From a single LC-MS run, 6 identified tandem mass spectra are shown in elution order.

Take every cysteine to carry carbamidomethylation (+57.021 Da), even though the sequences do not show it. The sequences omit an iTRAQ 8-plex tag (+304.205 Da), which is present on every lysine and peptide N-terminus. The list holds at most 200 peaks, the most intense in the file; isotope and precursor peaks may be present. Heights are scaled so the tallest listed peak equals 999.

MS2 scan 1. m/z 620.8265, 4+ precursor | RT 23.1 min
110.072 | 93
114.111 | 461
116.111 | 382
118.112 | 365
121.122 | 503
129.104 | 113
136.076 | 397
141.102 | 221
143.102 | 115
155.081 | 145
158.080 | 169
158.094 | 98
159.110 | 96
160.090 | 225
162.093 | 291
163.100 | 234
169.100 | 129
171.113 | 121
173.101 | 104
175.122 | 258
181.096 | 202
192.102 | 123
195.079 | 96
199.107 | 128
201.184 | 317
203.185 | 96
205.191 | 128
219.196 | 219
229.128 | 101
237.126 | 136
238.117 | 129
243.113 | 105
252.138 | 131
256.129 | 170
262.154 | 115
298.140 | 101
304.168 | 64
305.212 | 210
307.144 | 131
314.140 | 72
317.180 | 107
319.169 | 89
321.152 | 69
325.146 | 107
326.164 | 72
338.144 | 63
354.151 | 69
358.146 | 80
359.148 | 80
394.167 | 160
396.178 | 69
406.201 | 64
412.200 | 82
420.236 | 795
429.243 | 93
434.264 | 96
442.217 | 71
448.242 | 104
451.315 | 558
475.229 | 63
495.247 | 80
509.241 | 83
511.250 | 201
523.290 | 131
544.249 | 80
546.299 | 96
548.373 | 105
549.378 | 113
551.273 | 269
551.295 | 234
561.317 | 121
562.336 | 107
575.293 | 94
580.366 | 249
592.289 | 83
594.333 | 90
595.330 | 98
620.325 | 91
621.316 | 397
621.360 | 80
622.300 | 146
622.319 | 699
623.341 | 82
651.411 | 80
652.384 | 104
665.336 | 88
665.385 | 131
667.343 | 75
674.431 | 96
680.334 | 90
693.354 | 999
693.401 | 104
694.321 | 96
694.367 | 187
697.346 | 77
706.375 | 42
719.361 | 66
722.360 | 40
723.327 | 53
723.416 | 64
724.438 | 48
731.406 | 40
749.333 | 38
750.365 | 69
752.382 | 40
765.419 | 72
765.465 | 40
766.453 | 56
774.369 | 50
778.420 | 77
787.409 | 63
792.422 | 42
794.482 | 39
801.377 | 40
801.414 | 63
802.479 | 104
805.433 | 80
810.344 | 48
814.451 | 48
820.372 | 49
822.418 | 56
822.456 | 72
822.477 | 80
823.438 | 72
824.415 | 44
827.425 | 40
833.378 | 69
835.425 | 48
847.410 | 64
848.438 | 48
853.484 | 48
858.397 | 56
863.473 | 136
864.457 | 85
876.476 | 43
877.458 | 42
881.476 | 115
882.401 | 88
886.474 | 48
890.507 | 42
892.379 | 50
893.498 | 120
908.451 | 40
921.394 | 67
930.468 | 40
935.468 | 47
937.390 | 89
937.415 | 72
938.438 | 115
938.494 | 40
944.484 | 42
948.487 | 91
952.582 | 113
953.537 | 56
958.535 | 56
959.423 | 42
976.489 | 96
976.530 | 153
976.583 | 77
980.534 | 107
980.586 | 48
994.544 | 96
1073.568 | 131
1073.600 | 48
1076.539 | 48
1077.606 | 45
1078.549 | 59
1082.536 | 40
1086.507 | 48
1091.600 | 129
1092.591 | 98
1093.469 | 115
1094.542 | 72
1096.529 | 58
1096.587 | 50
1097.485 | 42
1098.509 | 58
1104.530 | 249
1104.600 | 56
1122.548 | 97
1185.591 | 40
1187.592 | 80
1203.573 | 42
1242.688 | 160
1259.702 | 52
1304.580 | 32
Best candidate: DMAAPGTSSVPAPTAGNAEK
Est. probability: 99%
Modified residues: only the fixed ones
Order taken from the database: P5-T7, P11-A12, G16-N17
Matched peaks: reporter ion = 114.111, reporter ion = 116.111, reporter ion = 118.112, reporter ion = 121.122, internal PGT-H2O = 238.117, internal PGT = 256.129, intact tag = 305.212, b(1) = 420.236, y(1) = 451.315, a(2) = 523.290, y(8) 2+ = 546.299, b(2) = 551.273, y(2) = 580.366, a(3) = 594.333, y(3) = 651.411, b(4) = 693.354, y(5)-NH3 = 805.433, y(5) = 822.477, y(6)-NH3 = 876.476, y(6) = 893.498, b(7)-H2O = 930.468, b(7) = 948.487, y(7)-H2O = 976.530, y(7) = 994.544, y(8)-H2O = 1073.568, y(8) = 1091.600, a(9) = 1094.542, b(9)-H2O = 1104.530, b(9) = 1122.548, y(10)-NH3 = 1242.688, y(10) = 1259.702

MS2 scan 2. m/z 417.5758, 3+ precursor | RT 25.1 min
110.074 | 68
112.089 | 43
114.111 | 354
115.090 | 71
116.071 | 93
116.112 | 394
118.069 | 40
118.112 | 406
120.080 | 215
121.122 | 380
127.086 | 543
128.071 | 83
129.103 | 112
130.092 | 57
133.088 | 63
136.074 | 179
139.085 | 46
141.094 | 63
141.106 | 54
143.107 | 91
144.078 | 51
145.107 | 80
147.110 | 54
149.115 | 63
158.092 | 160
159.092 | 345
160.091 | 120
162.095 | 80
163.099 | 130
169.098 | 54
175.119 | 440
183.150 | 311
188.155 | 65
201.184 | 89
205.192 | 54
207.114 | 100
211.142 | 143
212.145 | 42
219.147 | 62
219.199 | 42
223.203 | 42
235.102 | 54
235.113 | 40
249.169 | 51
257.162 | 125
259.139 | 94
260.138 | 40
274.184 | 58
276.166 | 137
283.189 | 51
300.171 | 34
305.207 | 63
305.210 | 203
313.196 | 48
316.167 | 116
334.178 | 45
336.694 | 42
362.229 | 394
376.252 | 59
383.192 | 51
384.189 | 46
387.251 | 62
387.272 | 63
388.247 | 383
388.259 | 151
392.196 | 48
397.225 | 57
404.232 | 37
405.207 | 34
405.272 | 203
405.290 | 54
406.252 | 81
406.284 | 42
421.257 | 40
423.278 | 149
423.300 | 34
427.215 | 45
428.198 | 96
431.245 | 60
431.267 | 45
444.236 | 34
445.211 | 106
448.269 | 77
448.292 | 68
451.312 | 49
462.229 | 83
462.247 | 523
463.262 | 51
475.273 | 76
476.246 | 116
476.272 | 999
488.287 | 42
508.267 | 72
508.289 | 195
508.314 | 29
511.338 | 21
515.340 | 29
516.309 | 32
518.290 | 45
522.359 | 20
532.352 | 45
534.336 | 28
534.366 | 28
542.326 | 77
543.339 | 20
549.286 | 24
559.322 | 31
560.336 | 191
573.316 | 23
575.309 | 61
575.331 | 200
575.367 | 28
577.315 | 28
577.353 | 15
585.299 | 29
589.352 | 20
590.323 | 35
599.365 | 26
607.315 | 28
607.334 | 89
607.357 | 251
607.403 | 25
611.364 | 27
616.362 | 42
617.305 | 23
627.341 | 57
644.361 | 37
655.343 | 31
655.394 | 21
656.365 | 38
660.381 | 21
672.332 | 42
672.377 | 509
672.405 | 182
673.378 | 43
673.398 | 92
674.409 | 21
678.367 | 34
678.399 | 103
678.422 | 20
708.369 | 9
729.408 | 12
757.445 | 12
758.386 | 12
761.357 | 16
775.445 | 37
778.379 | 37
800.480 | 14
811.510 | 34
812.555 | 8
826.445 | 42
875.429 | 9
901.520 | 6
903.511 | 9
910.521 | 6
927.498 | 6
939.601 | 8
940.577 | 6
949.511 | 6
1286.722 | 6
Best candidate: GNPAVSFVR
Est. probability: 99%
Modified residues: only the fixed ones
Order taken from the database: none
Matched peaks: reporter ion = 114.111, reporter ion = 116.112, reporter ion = 118.112, reporter ion = 121.122, y(1)-NH3 = 158.092, y(1) = 175.119, y(2)-NH3 = 257.162, y(2) = 274.184, internal VSF-H2O = 316.167, internal VSF = 334.178, b(1) = 362.229, y(3)-NH3 = 404.232, y(3) = 421.257, a(2) = 448.292, b(2) = 476.272, y(4) = 508.289, y(5)-H2O = 589.352, y(5)-NH3 = 590.323, y(5) = 607.357, b(4)-NH3 = 627.341, b(4) = 644.361, y(6)-H2O = 660.381, y(6) = 678.399, y(7)-H2O = 757.445, y(7) = 775.445

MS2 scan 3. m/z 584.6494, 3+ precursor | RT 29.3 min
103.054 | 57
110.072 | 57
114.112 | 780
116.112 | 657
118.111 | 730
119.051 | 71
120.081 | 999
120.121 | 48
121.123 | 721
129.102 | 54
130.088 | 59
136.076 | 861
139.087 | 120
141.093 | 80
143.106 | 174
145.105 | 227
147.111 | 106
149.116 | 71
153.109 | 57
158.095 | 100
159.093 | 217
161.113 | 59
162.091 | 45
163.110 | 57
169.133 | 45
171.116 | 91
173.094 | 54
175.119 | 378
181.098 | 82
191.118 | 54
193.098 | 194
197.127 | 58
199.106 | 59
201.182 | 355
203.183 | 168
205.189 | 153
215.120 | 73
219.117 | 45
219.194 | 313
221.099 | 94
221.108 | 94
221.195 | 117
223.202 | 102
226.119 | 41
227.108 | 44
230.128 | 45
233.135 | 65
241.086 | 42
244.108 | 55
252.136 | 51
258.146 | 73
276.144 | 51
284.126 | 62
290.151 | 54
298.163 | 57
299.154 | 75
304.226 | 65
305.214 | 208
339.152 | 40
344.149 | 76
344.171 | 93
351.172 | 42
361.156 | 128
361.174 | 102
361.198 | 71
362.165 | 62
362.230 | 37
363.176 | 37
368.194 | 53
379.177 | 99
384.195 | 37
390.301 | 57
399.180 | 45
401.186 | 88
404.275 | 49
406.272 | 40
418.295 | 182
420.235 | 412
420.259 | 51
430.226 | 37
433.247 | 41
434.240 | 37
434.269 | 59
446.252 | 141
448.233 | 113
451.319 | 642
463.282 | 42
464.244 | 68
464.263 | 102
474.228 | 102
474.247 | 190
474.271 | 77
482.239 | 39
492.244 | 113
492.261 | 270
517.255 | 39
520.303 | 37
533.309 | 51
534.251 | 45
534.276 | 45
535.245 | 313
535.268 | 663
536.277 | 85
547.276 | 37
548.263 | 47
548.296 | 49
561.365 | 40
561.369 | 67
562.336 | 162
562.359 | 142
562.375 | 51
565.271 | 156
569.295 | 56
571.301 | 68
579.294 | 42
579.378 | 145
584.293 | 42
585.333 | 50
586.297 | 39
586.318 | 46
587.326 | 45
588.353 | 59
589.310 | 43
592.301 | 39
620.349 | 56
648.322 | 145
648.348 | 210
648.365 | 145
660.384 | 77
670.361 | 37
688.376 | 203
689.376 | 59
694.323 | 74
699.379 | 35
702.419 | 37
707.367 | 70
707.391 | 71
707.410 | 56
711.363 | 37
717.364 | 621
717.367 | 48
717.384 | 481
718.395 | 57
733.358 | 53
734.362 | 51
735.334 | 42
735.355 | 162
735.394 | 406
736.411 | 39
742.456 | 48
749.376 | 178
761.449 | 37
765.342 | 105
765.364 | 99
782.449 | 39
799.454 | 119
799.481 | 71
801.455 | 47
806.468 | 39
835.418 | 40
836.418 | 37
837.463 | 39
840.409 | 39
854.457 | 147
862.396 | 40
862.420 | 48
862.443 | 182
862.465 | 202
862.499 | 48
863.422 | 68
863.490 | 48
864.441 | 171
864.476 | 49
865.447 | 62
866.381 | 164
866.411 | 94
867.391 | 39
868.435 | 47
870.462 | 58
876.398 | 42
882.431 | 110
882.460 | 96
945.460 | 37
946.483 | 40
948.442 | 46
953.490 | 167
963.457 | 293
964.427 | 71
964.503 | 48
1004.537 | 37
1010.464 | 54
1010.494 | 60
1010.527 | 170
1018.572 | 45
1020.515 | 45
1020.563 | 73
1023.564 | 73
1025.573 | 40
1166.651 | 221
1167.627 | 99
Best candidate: DDLSFAGYQK
Est. probability: 99%
Modified residues: only the fixed ones
Order taken from the database: none
Matched peaks: reporter ion = 114.112, reporter ion = 116.112, reporter ion = 118.111, reporter ion = 120.121, reporter ion = 121.123, immonium Y = 136.076, intact tag = 305.214, b(1) = 420.235, y(1) = 451.319, b(2)-H2O = 517.255, b(2) = 535.268, y(2)-H2O = 561.369, y(2)-NH3 = 562.359, y(2)-H2O isotope = 562.375, y(2) = 579.378, a(3) = 620.349, b(3) = 648.348, a(4) = 707.391, b(4)-H2O = 717.364, b(4) = 735.394, y(3) = 742.456, y(4)-NH3 = 782.449, y(4) = 799.454, a(5) = 854.457, b(5)-H2O = 864.441, b(5)-H2O isotope = 865.447, b(5) = 882.460, b(6) = 953.490, b(7) = 1010.494

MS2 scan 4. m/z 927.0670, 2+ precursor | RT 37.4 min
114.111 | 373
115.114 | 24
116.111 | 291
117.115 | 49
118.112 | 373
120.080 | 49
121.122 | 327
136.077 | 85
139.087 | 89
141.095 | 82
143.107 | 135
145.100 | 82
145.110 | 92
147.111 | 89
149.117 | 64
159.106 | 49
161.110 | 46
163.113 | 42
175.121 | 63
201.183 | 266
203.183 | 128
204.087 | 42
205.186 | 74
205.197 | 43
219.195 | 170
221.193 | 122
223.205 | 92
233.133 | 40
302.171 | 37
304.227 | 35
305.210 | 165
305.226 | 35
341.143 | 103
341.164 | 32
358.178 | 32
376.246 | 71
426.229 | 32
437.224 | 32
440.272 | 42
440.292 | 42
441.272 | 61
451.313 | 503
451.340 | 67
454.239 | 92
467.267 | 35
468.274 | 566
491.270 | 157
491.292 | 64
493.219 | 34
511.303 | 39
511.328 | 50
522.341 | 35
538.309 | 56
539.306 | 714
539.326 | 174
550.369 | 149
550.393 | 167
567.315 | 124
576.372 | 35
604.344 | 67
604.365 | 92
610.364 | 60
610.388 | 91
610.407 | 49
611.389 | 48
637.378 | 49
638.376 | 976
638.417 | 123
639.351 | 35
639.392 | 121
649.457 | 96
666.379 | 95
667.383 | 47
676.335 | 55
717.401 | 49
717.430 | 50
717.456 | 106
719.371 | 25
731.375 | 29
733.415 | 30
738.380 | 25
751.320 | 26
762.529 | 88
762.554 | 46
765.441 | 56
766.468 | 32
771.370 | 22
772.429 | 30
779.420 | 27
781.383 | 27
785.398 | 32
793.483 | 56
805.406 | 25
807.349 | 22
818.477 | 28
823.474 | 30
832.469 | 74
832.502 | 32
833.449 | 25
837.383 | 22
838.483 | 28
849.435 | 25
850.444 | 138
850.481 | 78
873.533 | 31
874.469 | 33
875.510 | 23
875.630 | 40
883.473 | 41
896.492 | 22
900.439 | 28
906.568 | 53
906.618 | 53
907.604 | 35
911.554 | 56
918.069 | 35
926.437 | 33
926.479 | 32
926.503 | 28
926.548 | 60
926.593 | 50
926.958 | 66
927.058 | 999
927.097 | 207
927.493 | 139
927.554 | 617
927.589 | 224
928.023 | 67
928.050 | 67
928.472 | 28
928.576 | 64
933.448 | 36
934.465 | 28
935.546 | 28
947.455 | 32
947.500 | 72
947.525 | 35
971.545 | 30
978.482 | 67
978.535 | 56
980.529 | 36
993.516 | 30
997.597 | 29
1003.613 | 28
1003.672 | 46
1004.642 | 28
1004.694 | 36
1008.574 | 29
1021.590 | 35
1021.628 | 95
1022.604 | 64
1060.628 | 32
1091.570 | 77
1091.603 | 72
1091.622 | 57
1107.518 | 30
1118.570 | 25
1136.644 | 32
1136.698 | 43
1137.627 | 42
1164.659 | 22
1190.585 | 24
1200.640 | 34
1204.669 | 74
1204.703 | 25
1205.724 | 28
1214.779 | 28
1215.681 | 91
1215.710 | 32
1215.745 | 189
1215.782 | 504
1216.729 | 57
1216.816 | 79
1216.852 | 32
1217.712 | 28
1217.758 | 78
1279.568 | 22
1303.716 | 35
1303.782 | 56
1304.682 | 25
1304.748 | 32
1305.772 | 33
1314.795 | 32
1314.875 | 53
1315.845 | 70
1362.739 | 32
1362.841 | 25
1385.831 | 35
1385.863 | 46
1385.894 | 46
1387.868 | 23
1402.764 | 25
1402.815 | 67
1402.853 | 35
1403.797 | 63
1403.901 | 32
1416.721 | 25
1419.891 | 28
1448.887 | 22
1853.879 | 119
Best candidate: YAVPDQILVVK
Est. probability: 99%
Modified residues: only the fixed ones
Order taken from the database: P4-D5
Matched peaks: reporter ion = 114.111, reporter ion = 115.114, reporter ion = 116.111, reporter ion = 117.115, reporter ion = 118.112, reporter ion = 121.122, immonium Y = 136.077, intact tag = 305.210, internal PDQ = 341.143, a(1) = 440.272, y(1) = 451.313, b(1) = 468.274, a(2) = 511.328, b(2) = 539.306, y(2) = 550.393, a(3) = 610.388, a(3) isotope = 611.389, b(3) = 638.376, y(3) = 649.457, internal PDQILV = 666.379, internal PDQILV isotope = 667.383, b(4)-H2O = 717.430, y(4) = 762.529, b(5) = 850.444, y(5) = 875.630, p-H2O 2+ = 918.069, b(6) = 978.535, y(6) = 1003.672, b(7) = 1091.603, b(8) = 1204.669, y(8) = 1215.745, b(9) = 1303.782, y(9) = 1314.795, y(10) = 1385.863, b(10) = 1402.815

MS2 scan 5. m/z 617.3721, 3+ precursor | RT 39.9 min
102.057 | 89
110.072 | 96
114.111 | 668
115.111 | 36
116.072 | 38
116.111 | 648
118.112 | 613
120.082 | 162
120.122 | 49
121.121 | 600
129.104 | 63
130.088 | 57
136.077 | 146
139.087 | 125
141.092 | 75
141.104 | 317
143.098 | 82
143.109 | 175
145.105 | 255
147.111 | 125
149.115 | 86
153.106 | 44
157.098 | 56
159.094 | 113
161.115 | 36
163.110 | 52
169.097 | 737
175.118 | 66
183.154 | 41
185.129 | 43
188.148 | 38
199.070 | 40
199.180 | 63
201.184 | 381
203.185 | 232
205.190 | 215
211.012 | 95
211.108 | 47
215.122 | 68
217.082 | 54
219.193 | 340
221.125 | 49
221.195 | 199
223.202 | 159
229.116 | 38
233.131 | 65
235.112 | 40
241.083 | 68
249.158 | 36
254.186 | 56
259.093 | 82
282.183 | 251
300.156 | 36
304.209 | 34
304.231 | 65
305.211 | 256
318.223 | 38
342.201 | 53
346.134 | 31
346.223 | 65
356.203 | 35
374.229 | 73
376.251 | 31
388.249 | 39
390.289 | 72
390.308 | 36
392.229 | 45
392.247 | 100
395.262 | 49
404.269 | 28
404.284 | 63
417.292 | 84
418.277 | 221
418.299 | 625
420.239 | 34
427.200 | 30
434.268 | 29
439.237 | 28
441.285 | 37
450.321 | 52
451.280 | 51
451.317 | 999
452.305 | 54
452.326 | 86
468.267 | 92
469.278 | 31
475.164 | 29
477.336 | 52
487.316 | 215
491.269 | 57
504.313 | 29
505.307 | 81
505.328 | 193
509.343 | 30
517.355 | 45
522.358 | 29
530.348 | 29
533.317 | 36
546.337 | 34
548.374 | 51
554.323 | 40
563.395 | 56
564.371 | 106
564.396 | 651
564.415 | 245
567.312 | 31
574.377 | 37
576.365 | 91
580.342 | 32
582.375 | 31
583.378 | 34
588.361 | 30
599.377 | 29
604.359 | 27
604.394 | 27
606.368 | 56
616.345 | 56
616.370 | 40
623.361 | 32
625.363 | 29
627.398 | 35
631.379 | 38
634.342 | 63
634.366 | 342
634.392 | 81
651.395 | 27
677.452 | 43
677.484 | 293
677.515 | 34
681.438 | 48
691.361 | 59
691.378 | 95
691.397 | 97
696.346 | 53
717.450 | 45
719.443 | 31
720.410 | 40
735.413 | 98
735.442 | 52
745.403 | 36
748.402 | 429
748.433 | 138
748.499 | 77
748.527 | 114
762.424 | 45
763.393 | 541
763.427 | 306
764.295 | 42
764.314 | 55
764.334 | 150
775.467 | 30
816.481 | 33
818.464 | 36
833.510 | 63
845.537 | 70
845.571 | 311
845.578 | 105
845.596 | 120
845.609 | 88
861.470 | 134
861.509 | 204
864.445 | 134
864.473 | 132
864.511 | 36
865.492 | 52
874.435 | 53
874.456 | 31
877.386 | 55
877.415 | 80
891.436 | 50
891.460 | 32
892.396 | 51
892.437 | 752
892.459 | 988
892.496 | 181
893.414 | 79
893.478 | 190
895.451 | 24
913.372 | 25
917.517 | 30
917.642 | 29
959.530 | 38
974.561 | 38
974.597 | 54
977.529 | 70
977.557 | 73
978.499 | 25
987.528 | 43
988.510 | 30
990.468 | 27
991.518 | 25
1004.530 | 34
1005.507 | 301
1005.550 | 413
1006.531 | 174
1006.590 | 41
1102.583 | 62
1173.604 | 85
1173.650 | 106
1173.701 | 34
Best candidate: LSEEELPAILK
Est. probability: 99%
Modified residues: only the fixed ones
Order taken from the database: none
Matched peaks: reporter ion = 114.111, reporter ion = 115.111, reporter ion = 116.111, reporter ion = 118.112, reporter ion = 120.122, reporter ion = 121.121, internal LPA = 282.183, intact tag = 305.211, a(1) = 390.308, b(1) = 418.299, y(1) = 451.317, a(2) = 477.336, b(2)-H2O = 487.316, b(2) = 505.328, y(2) = 564.396, a(3) = 606.368, b(3) = 634.366, y(3) = 677.484, b(4)-H2O = 745.403, y(4) = 748.527, b(4) = 763.427, y(5) = 845.578, b(5)-H2O = 874.435, b(5) = 892.459, b(6)-H2O = 987.528, b(6) = 1005.550, b(7) = 1102.583, b(8) = 1173.650

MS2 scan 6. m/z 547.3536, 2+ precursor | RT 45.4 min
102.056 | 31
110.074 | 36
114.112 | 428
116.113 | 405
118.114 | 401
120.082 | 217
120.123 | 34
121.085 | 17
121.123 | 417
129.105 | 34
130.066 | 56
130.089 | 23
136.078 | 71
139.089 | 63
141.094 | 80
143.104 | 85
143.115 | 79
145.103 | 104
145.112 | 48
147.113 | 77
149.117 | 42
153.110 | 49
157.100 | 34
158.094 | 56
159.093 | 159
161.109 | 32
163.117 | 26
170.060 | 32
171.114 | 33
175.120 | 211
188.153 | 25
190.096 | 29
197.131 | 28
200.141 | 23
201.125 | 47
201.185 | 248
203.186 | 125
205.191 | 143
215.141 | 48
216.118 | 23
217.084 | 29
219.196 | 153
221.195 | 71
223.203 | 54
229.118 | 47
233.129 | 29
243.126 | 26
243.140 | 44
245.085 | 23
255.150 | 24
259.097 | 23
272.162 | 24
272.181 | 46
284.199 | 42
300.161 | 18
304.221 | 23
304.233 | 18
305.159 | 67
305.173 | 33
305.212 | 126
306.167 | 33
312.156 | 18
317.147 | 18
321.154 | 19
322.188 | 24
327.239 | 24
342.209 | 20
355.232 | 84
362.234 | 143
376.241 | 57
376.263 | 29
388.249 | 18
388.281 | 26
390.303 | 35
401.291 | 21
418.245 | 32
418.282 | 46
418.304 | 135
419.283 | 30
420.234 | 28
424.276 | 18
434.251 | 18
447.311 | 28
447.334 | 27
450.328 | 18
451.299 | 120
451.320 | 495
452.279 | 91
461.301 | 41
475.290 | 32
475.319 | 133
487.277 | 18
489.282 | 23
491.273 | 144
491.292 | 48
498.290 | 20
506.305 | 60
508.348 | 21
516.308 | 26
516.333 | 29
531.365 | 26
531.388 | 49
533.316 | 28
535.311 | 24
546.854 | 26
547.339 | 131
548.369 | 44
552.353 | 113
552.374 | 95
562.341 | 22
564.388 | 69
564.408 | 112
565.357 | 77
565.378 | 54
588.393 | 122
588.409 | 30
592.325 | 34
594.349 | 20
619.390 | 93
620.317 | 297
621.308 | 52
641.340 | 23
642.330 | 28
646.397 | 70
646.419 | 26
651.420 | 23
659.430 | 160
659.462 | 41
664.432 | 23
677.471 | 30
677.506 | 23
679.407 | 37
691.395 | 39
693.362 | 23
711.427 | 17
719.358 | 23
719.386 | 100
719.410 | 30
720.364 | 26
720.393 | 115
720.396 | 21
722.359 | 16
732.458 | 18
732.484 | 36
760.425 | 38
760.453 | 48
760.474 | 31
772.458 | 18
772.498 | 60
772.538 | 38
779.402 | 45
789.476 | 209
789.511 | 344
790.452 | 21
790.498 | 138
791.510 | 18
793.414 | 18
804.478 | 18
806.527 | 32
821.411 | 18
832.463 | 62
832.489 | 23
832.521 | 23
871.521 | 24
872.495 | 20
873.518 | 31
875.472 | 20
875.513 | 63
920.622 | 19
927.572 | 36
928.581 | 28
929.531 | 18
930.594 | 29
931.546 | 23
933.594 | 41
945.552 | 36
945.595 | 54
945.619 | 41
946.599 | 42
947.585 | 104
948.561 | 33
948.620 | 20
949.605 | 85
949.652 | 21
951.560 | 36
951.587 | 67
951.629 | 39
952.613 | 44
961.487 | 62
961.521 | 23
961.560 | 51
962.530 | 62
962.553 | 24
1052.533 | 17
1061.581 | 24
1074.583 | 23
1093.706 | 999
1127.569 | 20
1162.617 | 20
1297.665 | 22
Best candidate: GILAIFR
Est. probability: 90%
Modified residues: only the fixed ones
Order taken from the database: none
Matched peaks: reporter ion = 114.112, reporter ion = 116.113, reporter ion = 118.114, y(1)-NH3 = 158.094, y(1) = 175.120, y(2)-NH3 = 305.159, intact tag = 305.212, y(2) = 322.188, b(1) = 362.234, y(3)-NH3 = 418.245, b(2) = 475.319, y(4)-NH3 = 489.282, y(4) = 506.305, b(3) = 588.393, y(5) = 619.390, b(4) = 659.430, y(6) = 732.484, b(5) = 772.538, p = 1093.706

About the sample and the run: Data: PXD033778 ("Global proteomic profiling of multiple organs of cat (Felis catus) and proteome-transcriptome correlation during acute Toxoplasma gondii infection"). The sample was obtained from Felis catus. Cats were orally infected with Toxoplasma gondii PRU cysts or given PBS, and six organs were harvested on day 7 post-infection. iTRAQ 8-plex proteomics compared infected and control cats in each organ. Experimental condition: time: 7 days post-infection. The proteins were cleaved with trypsin. The mass spectrometer used for acquisition was TripleTOF 5600.